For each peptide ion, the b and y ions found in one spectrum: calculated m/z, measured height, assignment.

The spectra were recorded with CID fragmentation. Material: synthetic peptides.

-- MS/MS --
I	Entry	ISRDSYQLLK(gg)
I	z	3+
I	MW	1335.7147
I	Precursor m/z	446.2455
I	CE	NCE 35
mz|Relative|annotation
187.624|2|y(2)++
201.123|2|b(2)
244.166|9|y(3)++
261.156|74|y(1)
308.195|9|y(4)++
357.224|3|b(3)
361.677|6|b(6)++
374.240|100|y(2)
389.727|3|y(5)++
425.706|71|b(7)++
472.251|3|b(4)
482.248|62|b(8)++
487.324|55|y(3)
490.756|2|y(7)++
538.790|53|b(9)++
559.283|3|b(5)
568.807|8|y(8)++
612.323|99|y(9)++
615.382|8|y(4)
722.347|10|b(6)
850.405|21|b(7)
963.489|9|b(8)

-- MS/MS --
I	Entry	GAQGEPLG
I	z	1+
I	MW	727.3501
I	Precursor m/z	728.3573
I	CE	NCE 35
mz|Relative|annotation
257.124|3|b(3)
286.176|43|y(3)
314.146|2|b(4)
415.219|5|y(4)
443.188|100|b(5)
472.240|7|y(5)
540.241|6|b(6)
600.299|15|y(6)
653.325|72|b(7)

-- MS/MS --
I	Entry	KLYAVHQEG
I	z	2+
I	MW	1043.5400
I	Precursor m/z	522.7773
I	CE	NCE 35
mz|Relative|annotation
205.082|2|y(2)
242.186|11|b(2)
333.140|12|y(3)
356.711|6|b(6)++
402.188|2|y(7)++
405.250|8|b(3)
420.740|53|b(7)++
458.730|5|y(8)++
470.199|56|y(4)
476.287|26|b(4)
485.261|100|b(8)++
569.268|14|y(5)
575.355|38|b(5)
640.305|25|y(6)
712.414|55|b(6)
803.368|67|y(7)
840.473|12|b(7)
916.452|46|y(8)

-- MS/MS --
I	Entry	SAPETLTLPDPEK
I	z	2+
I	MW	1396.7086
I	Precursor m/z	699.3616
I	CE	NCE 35
mz|Relative|annotation
373.208|7|y(3)
456.755|1|y(8)++
486.219|1|b(5)
488.235|2|y(4)
571.801|2|y(10)++
585.288|22|y(5)
599.304|8|b(6)
620.327|100|y(11)++
655.846|3|y(12)++
799.420|13|y(7)
813.435|9|b(8)
910.488|1|b(9)
912.504|3|y(8)
1013.551|3|y(9)
1025.515|3|b(10)
1239.647|2|y(11)
1251.610|2|b(12)

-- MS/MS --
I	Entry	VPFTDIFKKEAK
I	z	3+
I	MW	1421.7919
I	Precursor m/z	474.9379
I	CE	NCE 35
mz|Relative|annotation
197.128|6|b(2)
218.150|9|y(2)
432.271|19|y(7)++
540.308|4|y(9)++
560.271|6|b(5)
603.382|23|y(5)
613.843|72|y(10)++
662.369|100|y(11)++

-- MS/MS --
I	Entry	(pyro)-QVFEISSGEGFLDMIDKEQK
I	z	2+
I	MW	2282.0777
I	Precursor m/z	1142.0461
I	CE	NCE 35
mz|Relative|annotation
358.176|11|b(3)
404.214|8|y(3)
487.219|50|b(4)
532.309|48|y(4)
600.303|37|b(5)
633.824|2|y(10)++
647.336|35|y(5)
662.334|5|y(11)++
687.335|23|b(6)
726.856|2|y(12)++
755.366|6|y(13)++
760.420|20|y(6)
774.367|2|b(7)
798.882|10|y(14)++
831.388|2|b(8)
842.398|41|y(15)++
891.460|100|y(7)
898.940|53|y(16)++
960.431|8|b(9)
963.462|20|y(17)++
1004.964|3|b(18)++
1006.487|49|y(8)
1017.452|7|b(10)
1036.996|13|y(18)++
1068.993|5|b(19)++
1086.530|9|y(19)++
1119.571|41|y(9)
1164.521|10|b(11)
1266.640|18|y(10)
1277.605|4|b(12)
1323.661|75|y(11)
1392.632|4|b(13)
1452.704|15|y(12)
1509.725|38|y(13)
1523.672|6|b(14)
1596.757|30|y(14)
1636.756|3|b(15)
1683.789|57|y(15)
1796.874|6|y(16)

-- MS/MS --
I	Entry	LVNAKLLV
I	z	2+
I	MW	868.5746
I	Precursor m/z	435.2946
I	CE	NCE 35
mz|Relative|annotation
213.160|37|b(2)
231.170|2|y(2)
320.213|2|b(6)++
327.203|5|b(3)
329.218|3|y(6)++
376.755|13|b(7)++
378.753|2|y(7)++
398.240|4|b(4)
472.349|4|y(4)
526.335|1|b(5)
543.386|8|y(5)
639.419|5|b(6)
657.429|100|y(6)
752.503|24|b(7)
756.498|2|y(7)

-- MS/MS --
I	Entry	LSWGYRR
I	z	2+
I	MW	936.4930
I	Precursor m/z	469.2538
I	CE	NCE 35
mz|Relative|annotation
175.119|40|y(1)
201.123|13|b(2)
276.156|10|y(4)++
331.220|6|y(2)
369.196|100|y(5)++
382.198|3|b(6)++
387.203|5|b(3)
412.712|70|y(6)++
444.224|10|b(4)
494.283|6|y(3)
551.305|22|y(4)
737.384|11|y(5)
763.389|48|b(6)
824.416|6|y(6)

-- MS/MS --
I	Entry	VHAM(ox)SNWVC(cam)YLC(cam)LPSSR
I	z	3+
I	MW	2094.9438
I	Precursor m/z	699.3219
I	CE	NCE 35
mz|Relative|annotation
349.183|4|y(3)
360.179|3|y(6)++
416.721|2|y(7)++
421.684|8|b(7)++
446.236|87|y(4)
455.207|2|b(4)
471.219|7|b(8)++
498.253|7|y(8)++
542.239|5|b(5)
551.234|7|b(9)++
559.320|31|y(5)
578.268|22|y(9)++
627.802|4|y(10)++
632.766|15|b(10)++
656.282|4|b(6)
689.308|55|b(11)++
719.350|60|y(6)
720.842|14|y(11)++
769.323|29|b(12)++
825.865|100|b(13)++
832.435|15|y(7)
842.361|8|b(7)
874.391|4|b(14)++
894.897|1|y(14)++
917.907|5|b(15)++
930.416|2|y(15)++
941.430|11|b(8)
961.423|2|b(16)++
995.498|14|y(8)
998.945|1|y(16)++
1101.460|4|b(9)
1155.529|17|y(9)
1264.524|4|b(10)
1377.608|4|b(11)

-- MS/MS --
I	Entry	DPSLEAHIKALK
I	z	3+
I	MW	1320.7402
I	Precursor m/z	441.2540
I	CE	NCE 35
mz|Relative|annotation
147.113|1|y(1)
213.087|23|b(2)
286.710|1|y(5)++
300.119|10|b(3)
331.234|2|y(3)
355.240|4|y(6)++
375.674|2|b(7)++
390.758|26|y(7)++
413.203|3|b(4)
432.217|6|b(8)++
455.279|24|y(8)++
459.329|3|y(4)
511.821|48|y(9)++
542.246|6|b(5)
555.338|100|y(10)++
572.413|4|y(5)
588.325|9|b(11)++
603.864|7|y(11)++
613.283|19|b(6)
709.472|1|y(6)
750.342|1|b(7)
780.509|1|y(7)

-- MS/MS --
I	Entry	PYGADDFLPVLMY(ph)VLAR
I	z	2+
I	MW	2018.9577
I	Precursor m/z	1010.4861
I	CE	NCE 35
mz|Relative|annotation
318.145|1|b(3)
359.240|1|y(3)
389.182|3|b(4)
458.309|4|y(4)
504.209|16|b(5)
522.769|1|y(8)++
619.236|14|b(6)
701.338|6|y(5)
766.304|6|b(7)
816.399|2|y(13)++
832.379|11|y(6)
851.917|3|y(14)++
879.388|27|b(8)
880.428|11|y(15)++
945.463|18|y(7)
961.960|7|y(16)++
976.441|2|b(9)
1044.531|3|y(8)
1075.510|7|b(10)
1141.584|100|y(9)
1188.594|4|b(11)
1254.668|22|y(10)
1319.634|3|b(12)
1401.736|13|y(11)
1516.763|9|y(12)
1631.790|3|y(13)
1759.849|2|y(15)
1774.816|1|b(15)
1845.853|1|b(16)

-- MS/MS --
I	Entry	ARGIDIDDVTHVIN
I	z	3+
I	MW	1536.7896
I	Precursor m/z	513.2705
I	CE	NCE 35
mz|Relative|annotation
478.246|3|b(9)++
583.320|2|y(5)
597.299|1|b(11)++
646.833|9|b(12)++
703.375|100|b(13)++